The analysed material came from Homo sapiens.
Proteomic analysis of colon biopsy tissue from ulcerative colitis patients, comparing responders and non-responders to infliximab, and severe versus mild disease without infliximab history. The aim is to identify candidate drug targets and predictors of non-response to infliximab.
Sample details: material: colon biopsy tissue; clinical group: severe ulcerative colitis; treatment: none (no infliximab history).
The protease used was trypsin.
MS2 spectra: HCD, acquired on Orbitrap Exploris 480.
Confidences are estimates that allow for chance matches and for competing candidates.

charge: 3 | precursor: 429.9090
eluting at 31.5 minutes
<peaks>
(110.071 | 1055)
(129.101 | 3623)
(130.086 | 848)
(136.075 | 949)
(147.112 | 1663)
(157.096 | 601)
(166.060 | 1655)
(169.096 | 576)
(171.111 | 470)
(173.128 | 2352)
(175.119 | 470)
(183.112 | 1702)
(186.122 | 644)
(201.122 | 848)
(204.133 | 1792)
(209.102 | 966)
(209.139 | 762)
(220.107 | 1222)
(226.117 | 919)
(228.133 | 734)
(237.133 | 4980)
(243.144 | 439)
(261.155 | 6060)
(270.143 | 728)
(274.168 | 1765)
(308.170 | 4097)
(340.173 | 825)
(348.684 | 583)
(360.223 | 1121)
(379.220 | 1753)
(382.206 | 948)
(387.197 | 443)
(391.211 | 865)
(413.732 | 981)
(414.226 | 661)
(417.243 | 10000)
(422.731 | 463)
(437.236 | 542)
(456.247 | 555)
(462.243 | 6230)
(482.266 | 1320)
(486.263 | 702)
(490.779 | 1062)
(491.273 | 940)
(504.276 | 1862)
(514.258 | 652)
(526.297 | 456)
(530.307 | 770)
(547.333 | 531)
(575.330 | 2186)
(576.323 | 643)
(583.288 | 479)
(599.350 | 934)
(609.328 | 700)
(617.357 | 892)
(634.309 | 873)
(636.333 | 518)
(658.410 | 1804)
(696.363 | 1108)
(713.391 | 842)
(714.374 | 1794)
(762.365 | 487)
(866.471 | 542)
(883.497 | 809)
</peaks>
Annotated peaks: no ion series assigned
First choice: not identified
Measured neutral mass: 1286.705 Da